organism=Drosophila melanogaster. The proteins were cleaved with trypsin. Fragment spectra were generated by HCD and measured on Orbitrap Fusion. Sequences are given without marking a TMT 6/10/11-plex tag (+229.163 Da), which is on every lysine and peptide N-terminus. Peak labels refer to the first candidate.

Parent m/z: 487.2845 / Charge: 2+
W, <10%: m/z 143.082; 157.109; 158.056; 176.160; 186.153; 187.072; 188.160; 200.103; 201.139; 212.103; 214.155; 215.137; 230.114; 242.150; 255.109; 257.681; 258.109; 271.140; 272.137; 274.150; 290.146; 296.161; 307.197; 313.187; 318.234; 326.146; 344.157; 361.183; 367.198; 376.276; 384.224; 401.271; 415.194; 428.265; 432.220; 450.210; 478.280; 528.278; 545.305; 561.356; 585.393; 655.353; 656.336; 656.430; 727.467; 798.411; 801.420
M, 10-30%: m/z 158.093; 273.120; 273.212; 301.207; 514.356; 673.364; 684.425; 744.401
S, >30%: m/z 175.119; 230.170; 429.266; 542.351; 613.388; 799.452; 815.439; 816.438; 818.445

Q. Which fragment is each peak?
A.
y1: 175.119
y2: 290.146
y3: 361.183
y4: 432.220
y5: 545.305
y6: 673.364
b1: 301.207
b2: 429.266
b3: 542.351
b4: 613.388
b5: 684.425
b6: 799.452
y1-H2O: 157.109
y1-NH3: 158.093
y2-H2O: 272.137
y2-NH3: 273.120
y3-NH3: 344.157
y4-NH3: 415.194
y5-NH3: 528.278
y6-H2O: 655.353
y6-NH3: 656.336
a1: 273.212
a2: 401.271
a3: 514.356
a4: 585.393
a5: 656.430
parent-H2O^2+: 478.280
AA internal: 143.082
AD internal: 187.072
QI-CO internal: 214.155
QI internal: 242.150
AAD internal: 258.109
QIA internal: 313.187
QIAA internal: 384.224
tag ion: 230.170

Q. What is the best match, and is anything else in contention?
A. AQIAADR
Certainty: 99%
Not ruled out: none in contention

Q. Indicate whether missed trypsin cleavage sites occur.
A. Count: 0.